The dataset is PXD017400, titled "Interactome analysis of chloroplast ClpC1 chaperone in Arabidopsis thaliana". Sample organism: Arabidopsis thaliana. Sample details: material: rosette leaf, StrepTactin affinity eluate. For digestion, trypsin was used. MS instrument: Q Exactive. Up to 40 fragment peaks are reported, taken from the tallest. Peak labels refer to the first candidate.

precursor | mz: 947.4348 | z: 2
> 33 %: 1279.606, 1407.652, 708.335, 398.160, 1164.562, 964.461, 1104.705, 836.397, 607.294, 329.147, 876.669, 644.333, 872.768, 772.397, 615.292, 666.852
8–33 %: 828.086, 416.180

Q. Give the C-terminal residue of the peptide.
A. Lysine, K.

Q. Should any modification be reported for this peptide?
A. Yes, this peptide has oxidation on M17.

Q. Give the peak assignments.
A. y5 (607.294); y6 (708.335); y7 (836.397); y8 (964.461); y10 (1164.562); y11 (1279.606); y12 (1407.652); b4 (329.147); b5 (416.180); y7-64 (772.397); b5-18 (398.160)

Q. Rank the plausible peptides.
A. DAAASAQDSLQQTGQQM(+15.99)K - near certain, 99%

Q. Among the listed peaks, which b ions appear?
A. b4 and b5.

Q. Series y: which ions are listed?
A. y5, y6, y7, y8, y10, y11 and y12.

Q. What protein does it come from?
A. (thale cress) hypothetical protein (AT9943_LOCUS9901, A0A7G2EF84), residues 50 to 67 (not unique: other genes encoding it, 1).

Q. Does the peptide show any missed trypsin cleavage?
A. No site was missed.